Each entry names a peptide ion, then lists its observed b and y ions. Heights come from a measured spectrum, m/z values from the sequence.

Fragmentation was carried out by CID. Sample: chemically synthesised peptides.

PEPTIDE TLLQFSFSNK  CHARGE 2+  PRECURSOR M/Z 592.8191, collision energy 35
215.139: 39% (b2)
261.156: 4% (y2)
328.223: 24% (b3)
348.188: 16% (y3)
429.211: 2% (y7^2)
456.282: 21% (b4)
485.753: 80% (y8^2)
495.256: 17% (y4)
542.295: 4% (y9^2)
582.288: 35% (y5)
603.350: 8% (b5)
690.382: 8% (b6)
729.357: 76% (y6)
837.451: 8% (b7)
857.415: 65% (y7)
924.483: 3% (b8)
970.499: 100% (y8)
1038.526: 2% (b9)

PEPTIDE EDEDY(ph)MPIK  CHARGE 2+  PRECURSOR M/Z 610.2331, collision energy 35
245.077: 8% (b2)
260.197: 3% (y2)
357.250: 100% (y3)
374.119: 3% (b3)
423.677: 2% (y6^2)
488.290: 94% (y4)
489.146: 14% (b4)
545.712: 6% (y8^2)
731.320: 34% (y5)
732.176: 12% (b5)
846.347: 50% (y6)
863.216: 4% (b6)
960.269: 1% (b7)
975.389: 14% (y7)
1073.353: 4% (b8)

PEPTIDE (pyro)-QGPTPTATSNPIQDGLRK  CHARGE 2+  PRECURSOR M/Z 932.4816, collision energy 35
303.214: 3% (y2)
367.161: 10% (b4)
416.298: 1% (y3)
464.214: 3% (b5)
473.319: 73% (y4)
520.796: 1% (y9^2)
564.312: 1% (y10^2)
565.262: 15% (b6)
588.346: 21% (y5)
614.836: 3% (y11^2)
636.299: 12% (b7)
650.354: 9% (y12^2)
700.878: 4% (y13^2)
716.405: 28% (y6)
737.346: 17% (b8)
749.405: 100% (y14^2)
799.928: 13% (y15^2)
829.489: 7% (y7)
848.455: 7% (y16^2)
859.429: 3% (b17^2)
876.966: 2% (y17^2)
926.542: 16% (y8)
938.421: 1% (b10)
1035.474: 3% (b11)
1040.585: 30% (y9)
1127.617: 48% (y10)
1148.558: 3% (b12)
1228.664: 54% (y11)
1276.617: 1% (b13)
1299.702: 28% (y12)
1391.644: 3% (b14)
1400.749: 6% (y13)
1497.802: 16% (y14)
1717.850: 6% (b17)

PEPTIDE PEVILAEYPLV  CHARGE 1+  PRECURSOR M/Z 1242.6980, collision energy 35
439.255: 6% (b4)
491.286: 2% (y4)
552.339: 8% (b5)
623.376: 12% (b6)
752.419: 33% (b7)
804.450: 2% (y7)
915.482: 100% (b8)
1012.535: 5% (b9)
1125.619: 15% (b10)

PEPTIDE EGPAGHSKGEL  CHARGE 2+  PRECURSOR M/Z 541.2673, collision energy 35
187.071: 19% (b2)
261.145: 4% (y2)
267.150: 4% (y5^2)
318.166: 11% (y3)
355.161: 1% (b4)
364.190: 1% (y7^2)
382.688: 6% (b8^2)
411.199: 8% (b9^2)
412.183: 1% (b5)
446.261: 19% (y4)
448.235: 98% (y9^2)
475.720: 100% (b10^2)
476.746: 60% (y10^2)
533.293: 29% (y5)
549.242: 8% (b6)
636.274: 2% (b7)
670.352: 18% (y6)
727.373: 40% (y7)
764.369: 18% (b8)
798.410: 2% (y8)
821.390: 1% (b9)
895.463: 2% (y9)
950.433: 10% (b10)

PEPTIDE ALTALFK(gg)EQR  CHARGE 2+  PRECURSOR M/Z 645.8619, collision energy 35
286.176: 12% (b3)
303.178: 16% (y2)
357.213: 15% (b4)
411.217: 4% (y5^2)
432.220: 39% (y3)
467.759: 12% (y6^2)
470.297: 26% (b5)
494.777: 8% (b8^2)
503.277: 29% (y7^2)
553.801: 61% (y8^2)
558.806: 3% (b9^2)
610.343: 7% (y9^2)
617.366: 45% (b6)
674.358: 51% (y4)
821.426: 100% (y5)
859.504: 22% (b7)
934.510: 35% (y6)
988.546: 13% (b8)
1005.548: 14% (y7)
1106.595: 9% (y8)
1116.605: 15% (b9)

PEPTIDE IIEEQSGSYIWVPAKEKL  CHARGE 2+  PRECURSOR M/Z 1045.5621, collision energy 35
356.218: 1% (b3)
389.239: 2% (y3)
485.261: 2% (b4)
517.334: 6% (y4)
542.332: 3% (y9^2)
588.372: 3% (y5)
613.319: 2% (b5)
667.379: 3% (y11^2)
685.424: 100% (y6)
695.890: 1% (y12^2)
700.351: 1% (b6)
739.406: 2% (y13^2)
757.373: 1% (b7)
784.493: 21% (y7)
803.435: 3% (y14^2)
844.405: 3% (b8)
851.446: 1% (b15^2)
867.957: 6% (y15^2)
915.967: 3% (b16^2)
932.478: 10% (y16^2)
970.572: 26% (y8)
980.015: 2% (b17^2)
989.020: 4% (y17^2)
1007.468: 6% (b9)
1083.656: 8% (y9)
1120.552: 8% (b10)
1246.719: 6% (y10)
1306.631: 9% (b11)
1333.751: 3% (y11)
1390.773: 8% (y12)
1405.700: 25% (b12)
1477.805: 9% (y13)
1605.864: 2% (y14)
1734.906: 1% (y15)
1830.927: 2% (b16)